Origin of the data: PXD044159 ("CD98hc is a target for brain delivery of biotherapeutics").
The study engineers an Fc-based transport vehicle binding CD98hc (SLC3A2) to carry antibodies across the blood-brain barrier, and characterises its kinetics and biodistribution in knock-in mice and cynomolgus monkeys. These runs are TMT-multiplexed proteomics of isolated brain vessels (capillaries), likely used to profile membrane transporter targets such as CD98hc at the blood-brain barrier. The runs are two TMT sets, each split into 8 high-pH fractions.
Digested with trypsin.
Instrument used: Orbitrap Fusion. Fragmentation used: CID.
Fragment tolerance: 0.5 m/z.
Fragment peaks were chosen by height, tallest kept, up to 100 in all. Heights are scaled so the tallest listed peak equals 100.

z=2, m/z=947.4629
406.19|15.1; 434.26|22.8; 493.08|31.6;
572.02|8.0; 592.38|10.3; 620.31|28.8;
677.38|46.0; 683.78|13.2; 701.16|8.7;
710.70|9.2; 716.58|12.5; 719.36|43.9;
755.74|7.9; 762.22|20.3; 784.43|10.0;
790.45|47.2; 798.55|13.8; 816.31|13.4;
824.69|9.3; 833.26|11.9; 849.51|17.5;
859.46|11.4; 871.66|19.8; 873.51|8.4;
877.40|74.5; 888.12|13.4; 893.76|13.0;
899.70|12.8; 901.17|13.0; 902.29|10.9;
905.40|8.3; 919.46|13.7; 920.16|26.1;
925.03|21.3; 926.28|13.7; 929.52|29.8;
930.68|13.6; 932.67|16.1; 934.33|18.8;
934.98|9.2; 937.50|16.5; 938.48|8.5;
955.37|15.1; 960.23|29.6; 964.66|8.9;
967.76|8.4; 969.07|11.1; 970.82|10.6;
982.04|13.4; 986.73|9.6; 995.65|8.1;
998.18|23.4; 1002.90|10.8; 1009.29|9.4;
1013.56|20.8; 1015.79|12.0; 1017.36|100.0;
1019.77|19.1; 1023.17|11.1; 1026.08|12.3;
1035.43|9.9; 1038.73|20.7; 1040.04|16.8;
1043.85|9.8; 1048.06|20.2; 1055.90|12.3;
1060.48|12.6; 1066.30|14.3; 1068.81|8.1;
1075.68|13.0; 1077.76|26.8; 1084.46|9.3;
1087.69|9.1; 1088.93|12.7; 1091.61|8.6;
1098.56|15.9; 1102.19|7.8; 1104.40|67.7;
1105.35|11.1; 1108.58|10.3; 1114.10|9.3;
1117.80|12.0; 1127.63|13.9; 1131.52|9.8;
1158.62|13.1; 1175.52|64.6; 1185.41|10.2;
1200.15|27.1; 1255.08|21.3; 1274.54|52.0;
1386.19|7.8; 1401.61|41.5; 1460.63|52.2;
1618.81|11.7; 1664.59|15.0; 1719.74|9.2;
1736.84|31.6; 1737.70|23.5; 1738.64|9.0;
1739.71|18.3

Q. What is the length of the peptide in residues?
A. 15 residues.

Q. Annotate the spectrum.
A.
406.19 → a2
434.26 → b2
493.08 → y4
592.38 → a3
620.31 → b3
677.38 → b4
719.36 → y6
790.45 → b5
816.31 → y7-NH3
833.26 → y7
849.51 → a6
859.46 → b6-H2O
877.40 → b6
1017.36 → y9
1104.40 → y10
1105.35 → y10 M+1
1175.52 → b9
1274.54 → y12
1401.61 → b11
1460.63 → y13
1618.81 → b13
1719.74 → b14

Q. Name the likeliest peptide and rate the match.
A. [+229.1629]-GFWGLSPSNPEGC[+57.0215]TR
How sure: very strong

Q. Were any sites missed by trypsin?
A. No missed sites.

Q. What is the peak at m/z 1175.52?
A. You are looking at b9 at m/z 1175.52, which corresponds to the first 9 residues (GFWGLSPSN), charge 1+.

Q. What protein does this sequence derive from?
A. Laminin subunit alpha-5 (LAMA5, O15230), residues 761 to 775.

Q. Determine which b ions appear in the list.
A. b2, b3, b4, b5, b6, b9, b11, b13 and b14.